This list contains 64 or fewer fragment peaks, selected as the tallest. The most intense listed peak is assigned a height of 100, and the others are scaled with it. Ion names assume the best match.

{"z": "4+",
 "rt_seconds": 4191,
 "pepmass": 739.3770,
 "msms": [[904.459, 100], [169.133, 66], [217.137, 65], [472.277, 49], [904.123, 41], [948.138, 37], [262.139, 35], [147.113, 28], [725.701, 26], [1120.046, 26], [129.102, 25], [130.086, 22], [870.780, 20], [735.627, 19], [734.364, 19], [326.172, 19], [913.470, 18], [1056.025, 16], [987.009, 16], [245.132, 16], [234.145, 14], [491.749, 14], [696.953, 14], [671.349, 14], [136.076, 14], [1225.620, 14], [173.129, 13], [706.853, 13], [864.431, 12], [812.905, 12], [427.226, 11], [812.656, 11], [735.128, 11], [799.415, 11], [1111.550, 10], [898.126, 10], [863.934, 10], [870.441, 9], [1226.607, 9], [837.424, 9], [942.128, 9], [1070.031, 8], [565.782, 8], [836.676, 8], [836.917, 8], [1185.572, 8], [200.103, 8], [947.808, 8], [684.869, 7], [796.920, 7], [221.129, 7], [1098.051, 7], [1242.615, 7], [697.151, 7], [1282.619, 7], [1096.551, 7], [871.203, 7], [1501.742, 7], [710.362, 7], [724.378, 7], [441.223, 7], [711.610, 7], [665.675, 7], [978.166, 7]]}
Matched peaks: y1 = 147.113; y2 = 262.139; y4 = 472.277; y13²⁺ = 799.415; y14²⁺ = 863.934; y15²⁺ = 913.470; y16²⁺ = 987.009; y22³⁺ = 870.441; y23³⁺ = 904.123; y24³⁺ = 947.808; b2 = 245.132; b8²⁺ = 441.223; b9²⁺ = 491.749; b19²⁺ = 1096.551; y1-H2O = 129.102; y1-NH3 = 130.086; y15-H2O²⁺ = 904.459; b10-H2O = 1111.550; a2 = 217.137; PLD internal = 326.172; imm Y = 136.076; y14²⁺ isotope = 864.431; y22³⁺ isotope = 870.780
Putative IDs:
1. LMTGGRQHTFVETESVRYVYQPLDK [99%]
Modifications: none
Formula: C131H204N36O40S
Calculated mass: 2953.4756 Da
Precursor mass error: +1.1 ppm
Matched intensity: 52%
Backbone bonds with an ion: 12 of 24
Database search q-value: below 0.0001
Order taken from the database: G4-H8, T13-V19, Y20-Q21, P22-L23

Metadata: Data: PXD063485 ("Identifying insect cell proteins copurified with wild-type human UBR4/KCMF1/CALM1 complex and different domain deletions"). The sample was prepared from Trichoplusia ni. Experimental condition: strain: High Five cells; material: purified recombinant human UBR4/KCMF1/CALM1 complex with copurified insect proteins; extract: HisTrap affinity and size-exclusion purification. The digest was prepared with trypsin. Instrument and fragmentation method: Orbitrap Exploris 480, HCD.